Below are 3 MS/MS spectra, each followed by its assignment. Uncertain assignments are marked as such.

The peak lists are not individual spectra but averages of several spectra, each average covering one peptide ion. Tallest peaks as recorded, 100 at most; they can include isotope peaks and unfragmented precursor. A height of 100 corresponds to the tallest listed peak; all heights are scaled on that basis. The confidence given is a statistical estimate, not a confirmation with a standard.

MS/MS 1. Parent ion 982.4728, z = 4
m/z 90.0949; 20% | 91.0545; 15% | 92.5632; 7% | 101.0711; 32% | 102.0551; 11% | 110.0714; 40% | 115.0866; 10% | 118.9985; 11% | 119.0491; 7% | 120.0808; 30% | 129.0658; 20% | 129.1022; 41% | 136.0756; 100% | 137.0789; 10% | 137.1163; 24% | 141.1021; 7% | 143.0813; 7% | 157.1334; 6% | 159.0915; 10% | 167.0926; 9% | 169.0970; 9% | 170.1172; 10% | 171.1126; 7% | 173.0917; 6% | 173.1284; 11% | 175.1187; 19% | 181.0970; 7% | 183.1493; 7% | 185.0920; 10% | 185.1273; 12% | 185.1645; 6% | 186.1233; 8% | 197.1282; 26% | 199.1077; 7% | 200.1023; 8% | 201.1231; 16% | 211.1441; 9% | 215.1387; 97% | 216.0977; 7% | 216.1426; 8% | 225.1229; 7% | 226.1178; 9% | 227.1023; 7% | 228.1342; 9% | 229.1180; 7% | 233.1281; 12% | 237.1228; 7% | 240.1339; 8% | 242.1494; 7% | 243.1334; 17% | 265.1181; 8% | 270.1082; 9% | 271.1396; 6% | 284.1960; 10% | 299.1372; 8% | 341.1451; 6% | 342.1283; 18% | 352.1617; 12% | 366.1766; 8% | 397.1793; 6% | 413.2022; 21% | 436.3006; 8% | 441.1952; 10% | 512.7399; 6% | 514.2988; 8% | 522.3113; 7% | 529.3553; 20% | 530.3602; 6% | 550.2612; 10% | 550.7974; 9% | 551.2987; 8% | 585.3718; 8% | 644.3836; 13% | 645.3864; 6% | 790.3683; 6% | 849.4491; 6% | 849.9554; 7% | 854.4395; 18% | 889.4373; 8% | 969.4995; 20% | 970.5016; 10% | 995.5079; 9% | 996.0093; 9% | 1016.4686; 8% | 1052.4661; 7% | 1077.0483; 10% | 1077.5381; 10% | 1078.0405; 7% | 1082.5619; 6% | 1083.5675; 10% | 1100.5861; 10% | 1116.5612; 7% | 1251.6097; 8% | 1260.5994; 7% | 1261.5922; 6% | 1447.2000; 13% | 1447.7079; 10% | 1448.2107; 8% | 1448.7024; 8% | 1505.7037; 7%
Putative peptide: EIPDEVHVDPYLCTYYYEINNQKPPFN(+0.98)DVRVR
Probability: 0.90
Other possibilities: none close
Modified residues: deamidation on N27
Intensity explained: 48%
Fragment assignments:
| m/z | ion |
|---|---|
| 136.0756 | imm(Y) |
| 215.1387 | a2 |
| 110.0714 | imm(H) |
| 101.0711 | imm(Q) |
| 120.0808 | imm(F) |
| 529.3553 | y4 |
| 175.1187 | y1 |
| 342.1283 | internal PDE |
| 243.1334 | b2 |
| 1447.2000 | y23++ |
| 644.3836 | y5 |
| 352.1617 | internal HVD |
| 102.0551 | a1 |
| 1077.5381 | y17++ isotope |
| 137.0789 | imm(Y) isotope |
| 441.1952 | internal PDEV |
| 1447.7079 | y23++ isotope |
| 1077.0483 | y17++ |
| 1100.5861 | y9 |
| 995.5079 | y16++ |
| 996.0093 | y16++ isotope |
| 550.7974 | y9++ |
| 551.2987 | y9++ isotope |
| 1448.2107 | y23++ 2nd isotope |
| 216.1426 | a2 isotope |
| 1016.4686 | b9-H2O |
| 1448.7024 | y23++ 3rd isotope |
| 366.1766 | internal EVH |
| 1260.5994 | y20++ |
| 1078.0405 | y17++ 2nd isotope |
| 225.1229 | b2-H2O |
| 849.9554 | y14++ isotope |
| 530.3602 | y4 isotope |
| 849.4491 | y14++ |
| 645.3864 | y5 isotope |

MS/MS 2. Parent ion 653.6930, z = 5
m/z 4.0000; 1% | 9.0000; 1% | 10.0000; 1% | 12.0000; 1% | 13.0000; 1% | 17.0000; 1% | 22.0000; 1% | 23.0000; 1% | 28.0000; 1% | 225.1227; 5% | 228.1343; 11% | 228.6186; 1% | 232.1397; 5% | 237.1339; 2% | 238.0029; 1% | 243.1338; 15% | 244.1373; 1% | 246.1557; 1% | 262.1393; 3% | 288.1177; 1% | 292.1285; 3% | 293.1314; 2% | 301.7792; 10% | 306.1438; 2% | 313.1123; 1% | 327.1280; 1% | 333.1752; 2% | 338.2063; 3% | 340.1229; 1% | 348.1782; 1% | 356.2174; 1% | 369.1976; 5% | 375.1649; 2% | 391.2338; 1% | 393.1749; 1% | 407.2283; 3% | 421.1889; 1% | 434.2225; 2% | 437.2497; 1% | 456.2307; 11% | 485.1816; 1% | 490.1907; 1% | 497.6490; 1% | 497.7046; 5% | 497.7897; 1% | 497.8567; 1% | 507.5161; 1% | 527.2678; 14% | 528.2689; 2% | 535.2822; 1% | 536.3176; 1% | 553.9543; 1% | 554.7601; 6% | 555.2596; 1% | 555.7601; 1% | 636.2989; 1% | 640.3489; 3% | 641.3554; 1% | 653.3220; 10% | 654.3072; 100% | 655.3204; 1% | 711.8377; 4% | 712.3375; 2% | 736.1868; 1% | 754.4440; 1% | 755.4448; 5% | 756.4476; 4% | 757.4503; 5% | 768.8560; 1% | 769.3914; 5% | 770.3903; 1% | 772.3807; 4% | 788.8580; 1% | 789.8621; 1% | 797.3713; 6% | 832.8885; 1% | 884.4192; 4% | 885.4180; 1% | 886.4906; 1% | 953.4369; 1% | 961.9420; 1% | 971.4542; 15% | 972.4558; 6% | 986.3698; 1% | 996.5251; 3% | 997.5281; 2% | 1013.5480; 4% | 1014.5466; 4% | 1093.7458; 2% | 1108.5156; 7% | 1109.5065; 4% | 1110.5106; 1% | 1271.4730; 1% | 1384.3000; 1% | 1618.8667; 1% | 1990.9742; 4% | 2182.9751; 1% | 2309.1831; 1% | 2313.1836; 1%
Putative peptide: EILN(+0.98)TDSMHYHGSNAGNGGTVHSDEIASHGR
Probability: 0.90
Other possibilities: EILNTDSMHYHGSN(+0.98)AGNGGTVHSDEIASHGR [0.10]
The doubt is over which residue is modified.
Modified residues: deamidation on N4
Intensity explained: 38%
Fragment assignments for the first candidate:
| m/z | ion |
|---|---|
| 971.4542 | y9 |
| 243.1338 | b2 |
| 527.2678 | y5 |
| 456.2307 | y4 |
| 1108.5156 | y10 |
| 972.4558 | y9 isotope |
| 797.3713 | y16++ |
| 554.7601 | y10++ |
| 369.1976 | y3 |
| 225.1227 | b2-H2O |
| 769.3914 | y7 |
| 232.1397 | y2 |
| 884.4192 | y8 |
| 1109.5065 | y10 isotope |
| 711.8377 | y14++ |
| 640.3489 | y6 |
| 338.2063 | b3-H2O |
| 712.3375 | y14++ isotope |
| 528.2689 | y5 isotope |
| 237.1339 | internal VH |
| 788.8580 | y16-NH3++ |
| 770.3903 | y7 isotope |
| 356.2174 | b3 |
| 555.2596 | y10++ isotope |
| 953.4369 | y9-H2O |
| 1110.5106 | y10 2nd isotope |
| 961.9420 | y20++ |
| 832.8885 | y17++ |
| 340.1229 | internal HSD |
| 885.4180 | y8 isotope |
| 641.3554 | y6 isotope |
| 228.6186 | y4++ |
| 768.8560 | y15++ |
| 244.1373 | b2 isotope |
| 555.7601 | y10++ 2nd isotope |

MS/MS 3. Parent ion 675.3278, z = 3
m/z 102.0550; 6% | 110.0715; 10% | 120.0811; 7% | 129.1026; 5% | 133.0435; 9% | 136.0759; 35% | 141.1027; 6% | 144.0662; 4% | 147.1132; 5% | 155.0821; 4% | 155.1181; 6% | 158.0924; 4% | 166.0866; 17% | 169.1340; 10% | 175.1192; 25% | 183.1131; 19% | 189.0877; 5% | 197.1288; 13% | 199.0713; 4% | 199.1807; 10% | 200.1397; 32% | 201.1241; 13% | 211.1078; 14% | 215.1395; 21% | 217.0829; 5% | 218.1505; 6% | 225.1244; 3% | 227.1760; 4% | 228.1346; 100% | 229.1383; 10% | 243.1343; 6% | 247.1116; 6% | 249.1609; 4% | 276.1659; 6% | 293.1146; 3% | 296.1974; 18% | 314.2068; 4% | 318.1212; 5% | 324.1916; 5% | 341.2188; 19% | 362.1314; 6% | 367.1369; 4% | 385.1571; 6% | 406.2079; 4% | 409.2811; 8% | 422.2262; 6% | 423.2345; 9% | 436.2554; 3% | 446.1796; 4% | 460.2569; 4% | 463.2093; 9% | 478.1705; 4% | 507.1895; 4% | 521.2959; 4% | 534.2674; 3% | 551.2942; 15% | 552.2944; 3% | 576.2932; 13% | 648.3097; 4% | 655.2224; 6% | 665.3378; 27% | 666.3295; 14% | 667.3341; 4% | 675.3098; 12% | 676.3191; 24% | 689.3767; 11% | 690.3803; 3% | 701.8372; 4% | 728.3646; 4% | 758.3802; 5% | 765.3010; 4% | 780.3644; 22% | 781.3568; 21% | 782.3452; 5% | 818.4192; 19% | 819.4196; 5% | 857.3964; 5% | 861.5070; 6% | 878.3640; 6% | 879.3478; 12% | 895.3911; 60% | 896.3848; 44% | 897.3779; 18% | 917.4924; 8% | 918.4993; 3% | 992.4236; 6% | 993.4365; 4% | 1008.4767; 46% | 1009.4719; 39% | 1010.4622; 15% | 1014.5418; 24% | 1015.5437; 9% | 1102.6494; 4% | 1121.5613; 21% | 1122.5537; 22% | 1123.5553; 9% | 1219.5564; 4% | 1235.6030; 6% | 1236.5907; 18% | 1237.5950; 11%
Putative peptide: ELC(+57.02)QNHN(+0.98)IPVELIQC(+57.02)R
Probability: 0.55
Other possibilities: ELC(+57.02)QN(+0.98)HNIPVELIQC(+57.02)R [0.45]
The doubt is over which residue is modified.
Fragment assignments for the first candidate:
| m/z | ion |
|---|---|
| 175.1192 | y1 |
| 1014.5418 | y8 |
| 215.1395 | a2 |
| 818.4192 | y6 |
| 576.2932 | y4 |
| 879.3478 | b7-H2O |
| 689.3767 | y5 |
| 110.0715 | imm(H) |
| 1015.5437 | y8 isotope |
| 463.2093 | y3 |
| 133.0435 | imm(C(cam)) |
| 917.4924 | y7 |
| 992.4236 | b8-H2O |
| 102.0550 | a1 |
| 385.1571 | b3-H2O |
| 243.1343 | b2 |
| 819.4196 | y6 isotope |
| 318.1212 | y2-NH3 |
| 367.1369 | internal NHN(+0.98) |
| 158.0924 | y1-NH3 |
| 993.4365 | b8-H2O isotope |
| 765.3010 | b6-NH3 |
| 446.1796 | y3-NH3 |
| 690.3803 | y5 isotope |
| 918.4993 | y7 isotope |
| 225.1244 | b2-H2O |

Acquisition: Biological source: Escherichia coli. Fragmentation by HCD.